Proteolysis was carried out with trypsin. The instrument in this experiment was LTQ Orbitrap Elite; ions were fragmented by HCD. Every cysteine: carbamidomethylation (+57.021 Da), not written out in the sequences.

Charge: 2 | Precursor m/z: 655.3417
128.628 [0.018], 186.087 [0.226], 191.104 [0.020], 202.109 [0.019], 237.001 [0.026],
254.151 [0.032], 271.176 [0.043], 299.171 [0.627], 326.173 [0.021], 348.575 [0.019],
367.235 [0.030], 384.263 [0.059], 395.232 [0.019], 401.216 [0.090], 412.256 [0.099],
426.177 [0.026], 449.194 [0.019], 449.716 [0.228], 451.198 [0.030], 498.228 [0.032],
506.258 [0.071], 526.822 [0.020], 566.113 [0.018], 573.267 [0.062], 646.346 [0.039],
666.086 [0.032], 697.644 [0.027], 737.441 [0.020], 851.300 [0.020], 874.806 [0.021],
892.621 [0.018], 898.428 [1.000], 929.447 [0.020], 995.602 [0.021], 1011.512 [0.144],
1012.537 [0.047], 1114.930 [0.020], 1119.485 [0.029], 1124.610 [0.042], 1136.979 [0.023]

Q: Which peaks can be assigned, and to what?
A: b_2 = 186.087, a_3 = 271.176, b_3 = 299.171, int(PK[Succinyl]) = 326.173, a_4 = 384.263, b_4-NH3 = 395.232, y_3 = 401.216, b_4 = 412.256, y_7^2 = 449.716, y_4-H2O = 498.228, y_8^2 = 506.258, y_5 = 573.267, y_7 = 898.428, y_8 = 1011.512

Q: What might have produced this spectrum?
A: ANLLPK[Succinyl]GDPER - very strong

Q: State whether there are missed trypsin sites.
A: No.